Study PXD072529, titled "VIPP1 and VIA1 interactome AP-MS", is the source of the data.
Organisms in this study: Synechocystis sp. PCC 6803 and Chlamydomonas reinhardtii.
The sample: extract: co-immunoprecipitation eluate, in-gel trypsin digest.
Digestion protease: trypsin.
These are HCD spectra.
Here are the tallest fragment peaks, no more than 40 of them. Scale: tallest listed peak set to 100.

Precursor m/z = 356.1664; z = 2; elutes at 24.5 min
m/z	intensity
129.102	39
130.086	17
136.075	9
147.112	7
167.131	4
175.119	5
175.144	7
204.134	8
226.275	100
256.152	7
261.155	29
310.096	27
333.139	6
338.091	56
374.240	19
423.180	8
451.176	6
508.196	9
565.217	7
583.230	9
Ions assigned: y1 +K (147.11), y2 +G (204.13), y3 +G (261.16), y4 +L (374.24), y5²⁺ +H (256.15), b3 +C[+39.9949]GH (338.09), b4 +L (451.18), b5 +G (508.20), b6 +G (565.22), y1-H2O (129.10), y1-NH3 (130.09), a3 (310.10), a4 (423.18)
Rank 1: C[+39.9949]GHLGGK
Confidence: leaning
Observed mass: 710.318 Da